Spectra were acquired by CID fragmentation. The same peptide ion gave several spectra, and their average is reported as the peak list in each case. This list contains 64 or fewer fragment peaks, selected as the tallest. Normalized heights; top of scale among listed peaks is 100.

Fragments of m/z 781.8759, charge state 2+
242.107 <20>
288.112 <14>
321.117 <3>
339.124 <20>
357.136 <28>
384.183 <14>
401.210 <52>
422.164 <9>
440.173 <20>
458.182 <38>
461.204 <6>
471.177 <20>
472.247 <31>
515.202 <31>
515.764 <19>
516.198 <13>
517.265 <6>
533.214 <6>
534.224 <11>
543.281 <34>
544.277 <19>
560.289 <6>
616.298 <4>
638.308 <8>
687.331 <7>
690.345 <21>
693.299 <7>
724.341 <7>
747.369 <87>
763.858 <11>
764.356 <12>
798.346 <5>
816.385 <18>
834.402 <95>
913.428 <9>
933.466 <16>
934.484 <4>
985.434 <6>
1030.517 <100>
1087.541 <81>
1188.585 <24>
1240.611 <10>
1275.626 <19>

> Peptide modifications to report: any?
Yes, record acetylation on the N-terminus.

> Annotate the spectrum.
- y_3, 401.210
- y_4, 472.247
- y_5, 543.281
- y_6, 690.345
- y_7, 747.369
- y_8, 834.402
- y_9, 933.466
- y_10, 1030.517
- y_10^2, 515.764
- y_11, 1087.541
- y_11^2, 544.277
- y_12, 1188.585
- y_13, 1275.626
- y_13^2, 638.308
- b_3, 288.112
- b_6, 533.214
- y_3-NH3, 384.183
- b_4-H2O, 357.136
- b_5-H2O, 458.182
- b_6-H2O, 515.202
- b_9-H2O, 798.346
- b_6-H2O+i, 516.198
- y_9+i, 934.484

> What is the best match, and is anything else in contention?
- (ac)-GSTSTGPVSGFAAPER: 0.99

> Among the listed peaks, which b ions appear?
b3 and b6.

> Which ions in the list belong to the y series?
y3, y4, y5, y6, y7, y8, y9, y10, y11, y12 and y13.

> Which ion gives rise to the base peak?
m/z 1030.517 corresponds to y_10, i.e. the last 10 residues (PVSGFAAPER), charge 1+.